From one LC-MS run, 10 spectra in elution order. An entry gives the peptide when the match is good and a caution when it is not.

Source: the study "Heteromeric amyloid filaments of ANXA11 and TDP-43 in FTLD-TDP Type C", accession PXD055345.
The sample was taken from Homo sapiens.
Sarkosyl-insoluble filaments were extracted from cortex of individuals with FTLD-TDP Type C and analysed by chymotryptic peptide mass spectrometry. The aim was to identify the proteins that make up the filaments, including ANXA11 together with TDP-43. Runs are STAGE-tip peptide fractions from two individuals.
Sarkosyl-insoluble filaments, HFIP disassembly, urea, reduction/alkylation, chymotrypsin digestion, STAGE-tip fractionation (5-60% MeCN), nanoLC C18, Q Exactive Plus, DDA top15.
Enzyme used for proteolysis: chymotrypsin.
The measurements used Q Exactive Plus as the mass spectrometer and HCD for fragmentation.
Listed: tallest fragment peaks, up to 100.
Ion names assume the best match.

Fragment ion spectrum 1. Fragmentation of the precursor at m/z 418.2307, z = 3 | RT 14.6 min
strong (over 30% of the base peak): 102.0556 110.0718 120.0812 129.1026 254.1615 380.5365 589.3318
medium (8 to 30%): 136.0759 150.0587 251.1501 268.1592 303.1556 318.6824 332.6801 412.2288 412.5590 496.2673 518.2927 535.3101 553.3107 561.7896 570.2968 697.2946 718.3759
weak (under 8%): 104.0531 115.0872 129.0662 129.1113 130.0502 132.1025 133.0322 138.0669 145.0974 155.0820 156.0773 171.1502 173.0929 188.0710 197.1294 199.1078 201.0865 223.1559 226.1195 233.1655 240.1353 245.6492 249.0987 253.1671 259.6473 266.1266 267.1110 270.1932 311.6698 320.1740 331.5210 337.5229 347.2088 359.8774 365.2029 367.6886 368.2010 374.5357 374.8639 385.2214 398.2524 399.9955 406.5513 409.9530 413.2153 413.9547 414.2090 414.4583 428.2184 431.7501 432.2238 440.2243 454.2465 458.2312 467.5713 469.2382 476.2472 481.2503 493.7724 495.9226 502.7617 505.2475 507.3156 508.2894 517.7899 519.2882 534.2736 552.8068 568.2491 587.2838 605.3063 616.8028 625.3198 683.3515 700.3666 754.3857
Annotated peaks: {"y1 +L": 132.1025, "y4 +TRE": 518.2927, "y4²⁺": 259.6473, "y5 +A": 589.3318, "y6 +E": 718.3759, "y7²⁺ +H": 428.2184, "y9²⁺ +RQ": 570.2968, "y9³⁺": 380.5365, "b2 +LR": 270.1932, "b3 +Q": 398.2524, "b4 +H": 535.3101, "b4²⁺": 268.1592, "b5²⁺ +E": 332.6801, "b6²⁺ +A": 368.2010, "y6-H2O": 700.3666, "y9-NH3²⁺": 561.7896, "b2-NH3": 253.1671, "a4": 507.3156, "parent-H2O³⁺": 412.2288, "parent-NH3³⁺": 412.5590, "imm(E)": 102.0556, "imm(H)": 110.0718}
Sequences that fit:
  LRQHEATREL: 98%

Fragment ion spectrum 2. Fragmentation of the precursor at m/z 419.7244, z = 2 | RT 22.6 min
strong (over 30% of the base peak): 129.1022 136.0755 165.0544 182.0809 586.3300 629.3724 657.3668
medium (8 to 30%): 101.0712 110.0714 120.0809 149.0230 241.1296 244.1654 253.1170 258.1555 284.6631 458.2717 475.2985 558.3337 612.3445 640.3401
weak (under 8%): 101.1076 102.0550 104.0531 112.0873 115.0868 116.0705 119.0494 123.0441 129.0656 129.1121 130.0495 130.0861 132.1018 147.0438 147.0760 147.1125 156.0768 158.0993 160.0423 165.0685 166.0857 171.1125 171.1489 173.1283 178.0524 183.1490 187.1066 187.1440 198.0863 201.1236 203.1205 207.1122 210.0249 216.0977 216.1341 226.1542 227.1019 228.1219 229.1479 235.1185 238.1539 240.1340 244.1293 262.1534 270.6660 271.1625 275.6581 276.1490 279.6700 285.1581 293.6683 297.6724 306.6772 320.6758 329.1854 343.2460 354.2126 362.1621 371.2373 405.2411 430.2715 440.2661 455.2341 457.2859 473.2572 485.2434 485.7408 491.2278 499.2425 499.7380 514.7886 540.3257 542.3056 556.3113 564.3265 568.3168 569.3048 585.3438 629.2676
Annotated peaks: {"y1 +Y": 182.0809, "y2 +A": 253.1170, "b2 +TR": 258.1555, "b3 +I": 371.2373, "b4 +S": 458.2717, "b5 +Q": 586.3300, "b5²⁺": 293.6683, "b6 +A": 657.3668, "b6²⁺": 329.1854, "b2-NH3": 241.1296, "b3-NH3": 354.2126, "b5-H2O": 568.3168, "b5-NH3": 569.3048, "b5-H2O²⁺": 284.6631, "b5-NH3²⁺": 285.1581, "b6-NH3": 640.3401, "b6-NH3²⁺": 320.6758, "a3": 343.2460, "a5": 558.3337, "a6": 629.3724, "internal IS-CO": 173.1283, "internal SQ-H2O": 198.0863, "internal IS": 201.1236, "internal SQ": 216.0977, "imm(Q)": 101.0712, "imm(R-NH3)": 112.0873, "imm(R)": 129.1121, "imm(Y)": 136.0755}
Sequences that fit:
  TRISQAY: 80%

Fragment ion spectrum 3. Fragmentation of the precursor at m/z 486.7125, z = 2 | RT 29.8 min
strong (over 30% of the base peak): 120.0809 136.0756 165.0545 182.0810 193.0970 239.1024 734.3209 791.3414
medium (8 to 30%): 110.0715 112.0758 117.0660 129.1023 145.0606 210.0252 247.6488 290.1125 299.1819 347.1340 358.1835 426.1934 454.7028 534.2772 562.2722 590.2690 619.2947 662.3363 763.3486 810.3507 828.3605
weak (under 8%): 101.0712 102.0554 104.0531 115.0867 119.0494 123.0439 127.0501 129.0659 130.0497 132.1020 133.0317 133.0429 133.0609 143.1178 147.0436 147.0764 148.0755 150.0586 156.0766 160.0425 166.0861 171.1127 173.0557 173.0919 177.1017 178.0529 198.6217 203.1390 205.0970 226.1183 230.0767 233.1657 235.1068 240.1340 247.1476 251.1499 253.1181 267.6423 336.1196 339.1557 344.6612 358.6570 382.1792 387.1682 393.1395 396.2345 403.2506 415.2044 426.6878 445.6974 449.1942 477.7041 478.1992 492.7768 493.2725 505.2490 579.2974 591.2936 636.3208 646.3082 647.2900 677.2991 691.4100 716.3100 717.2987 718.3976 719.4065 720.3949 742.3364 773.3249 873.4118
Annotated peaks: {"y1 +Y": 182.0810, "y2 +G": 239.1024, "y8": 828.3605, "b2 +GS": 145.0606, "b4 +GR": 358.1835, "b5 +G": 415.2044, "b6 +F": 562.2722, "b7 +G": 619.2947, "b8 +D": 734.3209, "b9 +G": 791.3414, "y3-H2O": 336.1196, "y4-H2O": 393.1395, "y8-H2O": 810.3507, "y9-H2O²⁺": 449.1942, "b2-H2O": 127.0501, "b8-H2O": 716.3100, "b8-NH3": 717.2987, "b8-H2O²⁺": 358.6570, "b9-H2O": 773.3249, "b9-H2O²⁺": 387.1682, "a2": 117.0660, "a6": 534.2772, "a9": 763.3486, "parent-H2O²⁺": 477.7041, "parent-NH3²⁺": 478.1992, "internal GD": 173.0557, "internal GF-CO": 177.1017, "internal GF": 205.0970, "internal GDG": 230.0767, "imm(F)": 120.0809, "imm(Y)": 136.0756}
Sequences that fit:
  GSGRGFGDGY: 98%

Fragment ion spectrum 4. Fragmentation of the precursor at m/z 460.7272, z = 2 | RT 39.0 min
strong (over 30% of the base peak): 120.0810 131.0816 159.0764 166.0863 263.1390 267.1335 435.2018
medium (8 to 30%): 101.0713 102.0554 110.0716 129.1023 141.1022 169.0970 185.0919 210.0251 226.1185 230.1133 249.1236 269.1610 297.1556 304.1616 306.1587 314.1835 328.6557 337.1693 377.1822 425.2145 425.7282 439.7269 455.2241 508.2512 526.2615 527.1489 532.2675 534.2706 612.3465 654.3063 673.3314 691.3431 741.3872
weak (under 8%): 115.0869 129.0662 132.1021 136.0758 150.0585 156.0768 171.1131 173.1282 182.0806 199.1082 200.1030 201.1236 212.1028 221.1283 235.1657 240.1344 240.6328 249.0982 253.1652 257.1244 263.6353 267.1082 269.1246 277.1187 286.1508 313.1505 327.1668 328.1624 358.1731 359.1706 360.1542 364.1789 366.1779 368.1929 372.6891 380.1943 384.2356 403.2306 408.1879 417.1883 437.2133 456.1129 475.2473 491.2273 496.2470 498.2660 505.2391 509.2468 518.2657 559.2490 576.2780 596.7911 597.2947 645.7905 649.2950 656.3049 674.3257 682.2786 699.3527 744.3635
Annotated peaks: {"y1 +F": 166.0863, "y2 +T": 267.1335, "y7": 691.3431, "b2 +SA": 159.0764, "b3 +A": 230.1133, "b4 +P": 327.1668, "b6 +AG": 455.2241, "b7 +A": 526.2615, "y2-H2O": 249.1236, "y3-H2O": 377.1822, "y5-H2O": 505.2391, "y6-H2O": 576.2780, "y7-H2O": 673.3314, "y8-H2O": 744.3635, "b3-H2O": 212.1028, "b5-H2O": 380.1943, "b6-H2O": 437.2133, "b7-H2O": 508.2512, "a2": 131.0816, "a7": 498.2660, "internal AG": 129.0662, "internal AP-CO": 141.1022, "internal AP": 169.0970, "internal AQ": 200.1030, "internal PAG": 226.1185, "internal AAP": 240.1344, "internal GAQ": 257.1244, "internal APAG": 297.1556, "internal AGAQ": 328.1624, "internal GAQT": 358.1731, "internal PAGAQ": 425.2145, "imm(Q)": 101.0713, "imm(F)": 120.0810}
Sequences that fit:
  SAAPAGAQTF: 98%

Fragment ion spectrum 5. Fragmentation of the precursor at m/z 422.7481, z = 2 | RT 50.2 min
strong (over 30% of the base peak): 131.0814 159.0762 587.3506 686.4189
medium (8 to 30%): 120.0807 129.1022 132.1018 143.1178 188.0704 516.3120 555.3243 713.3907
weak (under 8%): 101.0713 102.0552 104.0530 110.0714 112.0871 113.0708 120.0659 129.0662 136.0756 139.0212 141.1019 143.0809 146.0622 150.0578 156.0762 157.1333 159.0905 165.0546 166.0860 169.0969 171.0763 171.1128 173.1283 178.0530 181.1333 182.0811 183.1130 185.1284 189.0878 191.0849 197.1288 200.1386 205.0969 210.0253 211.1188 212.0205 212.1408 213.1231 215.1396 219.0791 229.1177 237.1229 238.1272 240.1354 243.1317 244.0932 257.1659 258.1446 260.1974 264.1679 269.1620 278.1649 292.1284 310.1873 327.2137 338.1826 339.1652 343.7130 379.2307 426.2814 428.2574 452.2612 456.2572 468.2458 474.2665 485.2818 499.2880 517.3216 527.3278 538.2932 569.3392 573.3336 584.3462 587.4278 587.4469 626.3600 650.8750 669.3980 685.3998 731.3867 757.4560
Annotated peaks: {"y1 +L": 132.1018, "y4 +RVE": 516.3120, "y5 +A": 587.3506, "y6 +V": 686.4189, "y6²⁺": 343.7130, "y7 +A": 757.4560, "y7²⁺": 379.2307, "b2 +SA": 159.0762, "b3 +V": 258.1446, "b5 +AR": 485.2818, "b6 +V": 584.3462, "b7 +E": 713.3907, "y2-H2O": 243.1317, "y4-NH3": 499.2880, "y5-H2O": 569.3392, "y6-NH3": 669.3980, "b3-H2O": 240.1354, "a2": 131.0814, "a7": 685.3998, "internal AV-CO": 143.1178, "internal AV": 171.1128, "internal VE": 229.1177, "internal VAR": 327.2137, "internal VARV": 426.2814, "internal ARVE": 456.2572, "imm(E)": 102.0552, "imm(R-NH3)": 112.0871}
Sequences that fit:
  SAVARVEL: 95%

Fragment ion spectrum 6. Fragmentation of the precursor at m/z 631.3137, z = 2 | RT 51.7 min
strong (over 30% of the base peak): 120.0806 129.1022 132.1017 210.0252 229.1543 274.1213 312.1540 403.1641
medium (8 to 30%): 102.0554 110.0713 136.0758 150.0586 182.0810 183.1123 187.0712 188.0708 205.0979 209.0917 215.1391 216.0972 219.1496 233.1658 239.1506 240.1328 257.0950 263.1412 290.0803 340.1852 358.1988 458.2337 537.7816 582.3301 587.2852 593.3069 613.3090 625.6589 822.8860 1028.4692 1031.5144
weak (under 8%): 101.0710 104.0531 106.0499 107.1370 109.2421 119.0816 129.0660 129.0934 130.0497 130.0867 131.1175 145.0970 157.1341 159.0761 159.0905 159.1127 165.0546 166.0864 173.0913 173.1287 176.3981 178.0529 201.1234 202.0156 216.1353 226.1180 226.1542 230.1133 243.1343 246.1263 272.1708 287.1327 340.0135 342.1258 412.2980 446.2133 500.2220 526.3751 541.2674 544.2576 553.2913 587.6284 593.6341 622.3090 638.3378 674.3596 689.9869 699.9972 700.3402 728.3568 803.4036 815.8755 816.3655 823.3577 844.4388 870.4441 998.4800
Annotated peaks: nothing assigned
Sequences that fit: unidentified

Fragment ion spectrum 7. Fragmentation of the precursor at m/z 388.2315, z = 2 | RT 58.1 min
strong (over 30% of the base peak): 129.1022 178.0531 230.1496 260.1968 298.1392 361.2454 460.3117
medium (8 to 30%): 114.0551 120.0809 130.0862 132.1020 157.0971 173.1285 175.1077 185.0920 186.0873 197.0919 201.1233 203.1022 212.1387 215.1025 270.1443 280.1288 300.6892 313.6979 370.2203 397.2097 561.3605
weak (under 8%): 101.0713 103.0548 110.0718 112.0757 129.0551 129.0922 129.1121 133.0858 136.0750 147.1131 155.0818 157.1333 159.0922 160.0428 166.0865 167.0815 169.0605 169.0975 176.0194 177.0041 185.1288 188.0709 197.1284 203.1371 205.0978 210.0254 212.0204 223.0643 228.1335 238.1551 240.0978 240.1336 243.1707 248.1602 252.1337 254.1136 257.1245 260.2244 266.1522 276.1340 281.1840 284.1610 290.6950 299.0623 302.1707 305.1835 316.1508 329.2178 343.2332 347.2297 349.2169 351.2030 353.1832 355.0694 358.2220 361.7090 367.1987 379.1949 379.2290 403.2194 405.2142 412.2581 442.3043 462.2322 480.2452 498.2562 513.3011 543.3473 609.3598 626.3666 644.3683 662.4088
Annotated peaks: {"y1 +L": 132.1020, "y2 +K": 260.1968, "y3 +T": 361.2454, "y4 +V": 460.3117, "y5 +T": 561.3605, "y5²⁺": 281.1840, "b2 +VD": 215.1025, "b3 +T": 316.1508, "y2-NH3": 243.1707, "y3-H2O": 343.2332, "y4-H2O": 442.3043, "y5-H2O": 543.3473, "b2-H2O": 197.0919, "b3-H2O": 298.1392, "b4-H2O": 397.2097, "b5-H2O": 498.2562, "parent-H2O²⁺": 379.2290, "internal TVT-H2O": 284.1610, "internal TVT": 302.1707, "internal VTK": 329.2178}
Sequences that fit:
  VDTVTKL: 90%

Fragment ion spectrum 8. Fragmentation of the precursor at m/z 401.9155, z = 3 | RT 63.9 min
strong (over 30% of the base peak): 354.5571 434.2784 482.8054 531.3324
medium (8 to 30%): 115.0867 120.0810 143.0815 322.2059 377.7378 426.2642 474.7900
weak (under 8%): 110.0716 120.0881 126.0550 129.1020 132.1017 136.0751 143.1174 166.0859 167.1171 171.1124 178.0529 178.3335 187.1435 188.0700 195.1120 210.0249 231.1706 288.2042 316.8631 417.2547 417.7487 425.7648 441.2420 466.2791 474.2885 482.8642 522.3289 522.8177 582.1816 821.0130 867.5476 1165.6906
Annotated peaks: {"y1 +L": 132.1017, "y2 +R": 288.2042, "y8": 867.5476, "y8²⁺": 434.2784, "y9²⁺ +P": 482.8054, "y9³⁺": 322.2059, "y10²⁺ +P": 531.3324, "y10³⁺": 354.5571, "b2 +AA": 143.0815, "y8-NH3²⁺": 425.7648, "y9-NH3²⁺": 474.2885, "y10-NH3²⁺": 522.8177, "a2": 115.0867, "internal GL-CO": 143.1174, "internal PP-CO": 167.1171, "internal GL": 171.1124, "internal PP": 195.1120}
Sequences that fit:
  AAPPPGLGRVRL: 90%

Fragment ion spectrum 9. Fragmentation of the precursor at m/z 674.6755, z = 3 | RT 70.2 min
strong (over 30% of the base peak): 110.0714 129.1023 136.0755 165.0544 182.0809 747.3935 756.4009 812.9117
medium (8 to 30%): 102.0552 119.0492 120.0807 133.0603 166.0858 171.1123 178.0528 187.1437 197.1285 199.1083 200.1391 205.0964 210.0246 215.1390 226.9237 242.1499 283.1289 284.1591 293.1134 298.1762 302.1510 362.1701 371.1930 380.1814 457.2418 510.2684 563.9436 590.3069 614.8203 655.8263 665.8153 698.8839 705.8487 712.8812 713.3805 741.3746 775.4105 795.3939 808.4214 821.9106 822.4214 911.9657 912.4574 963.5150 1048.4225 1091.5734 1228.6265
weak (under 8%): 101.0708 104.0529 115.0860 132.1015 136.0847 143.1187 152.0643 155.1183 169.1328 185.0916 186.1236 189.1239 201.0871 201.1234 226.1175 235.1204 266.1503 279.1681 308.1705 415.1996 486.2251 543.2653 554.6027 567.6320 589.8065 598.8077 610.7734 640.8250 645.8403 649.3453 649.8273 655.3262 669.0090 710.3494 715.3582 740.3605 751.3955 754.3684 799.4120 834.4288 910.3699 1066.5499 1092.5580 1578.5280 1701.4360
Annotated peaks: {"y1 +Y": 182.0809, "y2 +T": 283.1289, "y3 +P": 380.1814, "y14²⁺": 741.3746, "b2 +LT": 215.1390, "b9": 963.5150, "b11 +GA": 1091.5734, "b12 +H": 1228.6265, "b12²⁺": 614.8203, "b14²⁺ +PV": 712.8812, "b15²⁺ +S": 756.4009, "b16²⁺ +M": 821.9106, "y3-H2O": 362.1701, "b2-H2O": 197.1285, "b3-H2O": 298.1762, "b15-H2O²⁺": 747.3935, "b16-H2O²⁺": 812.9117, "b18-H2O²⁺": 911.9657, "b18-NH3²⁺": 912.4574, "a2": 187.1437, "parent-NH3³⁺": 669.0090, "internal IG-CO": 143.1187, "internal IG": 171.1123, "internal TP": 199.1083, "internal PQ": 226.1175, "internal HP": 235.1204, "internal AIG": 242.1499, "internal PVS-H2O": 266.1503, "internal PVS": 284.1591, "internal PVSM": 415.1996, "imm(Q)": 101.0708, "imm(M)": 104.0529, "imm(H)": 110.0714, "imm(Y)": 136.0755, "b14²⁺ 13C": 713.3805}
Sequences that fit:
  LTTPQHTAIGAHPVSMPTY: 99%

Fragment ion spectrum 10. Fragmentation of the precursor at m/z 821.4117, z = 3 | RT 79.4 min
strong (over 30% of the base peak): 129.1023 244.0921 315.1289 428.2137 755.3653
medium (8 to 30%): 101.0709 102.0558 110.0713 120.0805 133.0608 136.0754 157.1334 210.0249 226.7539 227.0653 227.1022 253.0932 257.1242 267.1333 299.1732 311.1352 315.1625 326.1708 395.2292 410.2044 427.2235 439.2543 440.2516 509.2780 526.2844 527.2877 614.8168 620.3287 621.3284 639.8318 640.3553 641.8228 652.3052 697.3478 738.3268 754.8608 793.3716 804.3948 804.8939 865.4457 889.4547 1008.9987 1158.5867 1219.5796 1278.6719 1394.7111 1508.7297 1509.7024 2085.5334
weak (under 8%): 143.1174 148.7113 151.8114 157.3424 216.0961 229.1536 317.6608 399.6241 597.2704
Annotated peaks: nothing assigned
Sequences that fit: unassigned